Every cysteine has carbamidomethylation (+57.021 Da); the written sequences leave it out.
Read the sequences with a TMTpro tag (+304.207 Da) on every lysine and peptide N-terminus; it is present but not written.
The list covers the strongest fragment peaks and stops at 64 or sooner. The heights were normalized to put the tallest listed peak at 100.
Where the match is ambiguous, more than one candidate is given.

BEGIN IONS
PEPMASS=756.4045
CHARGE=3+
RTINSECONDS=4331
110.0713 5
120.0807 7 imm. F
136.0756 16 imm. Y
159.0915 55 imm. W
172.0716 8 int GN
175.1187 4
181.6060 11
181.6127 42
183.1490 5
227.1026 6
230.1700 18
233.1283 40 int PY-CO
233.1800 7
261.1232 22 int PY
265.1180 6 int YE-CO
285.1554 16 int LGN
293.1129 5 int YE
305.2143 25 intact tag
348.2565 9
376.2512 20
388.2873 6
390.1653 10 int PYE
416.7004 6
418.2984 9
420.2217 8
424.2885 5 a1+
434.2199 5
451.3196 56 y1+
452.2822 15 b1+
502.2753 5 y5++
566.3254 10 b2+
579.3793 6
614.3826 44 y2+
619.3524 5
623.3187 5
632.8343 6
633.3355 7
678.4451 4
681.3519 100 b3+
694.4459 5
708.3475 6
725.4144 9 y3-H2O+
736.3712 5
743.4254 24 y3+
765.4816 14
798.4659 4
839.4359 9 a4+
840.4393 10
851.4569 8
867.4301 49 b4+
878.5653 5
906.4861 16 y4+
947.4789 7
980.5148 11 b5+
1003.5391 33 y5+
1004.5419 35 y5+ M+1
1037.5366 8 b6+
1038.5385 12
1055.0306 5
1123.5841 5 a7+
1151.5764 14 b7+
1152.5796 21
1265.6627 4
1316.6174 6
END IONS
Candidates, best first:
#1 FNDWLGNLPYEYK (99%)
PTMs: only the fixed ones | Calculated monoisotopic mass: 2266.1920 Da | Precursor mass error: -0.1 ppm | Bond coverage: 12 of 12 | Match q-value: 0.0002 | Protein match: Metallophosphoesterase MPPED2 (MPPED2, Q15777) | Taxon: Homo sapiens | Order not shown by the fragments: none

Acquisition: The biological source of the sample is Homo sapiens. Urea lysis, reduction and alkylation, chloroform-methanol precipitation, LysC/trypsin digestion, TMT labelling, basic pH reversed-phase fractionation (96 concatenated to 24, 12 analysed), LC-MS/MS on Orbitrap Eclipse. Recorded for this sample: material: Merkel cell carcinoma cells. Enzymatic digestion was performed using trypsin. Fragmentation was carried out by HCD, with Orbitrap Eclipse as the instrument.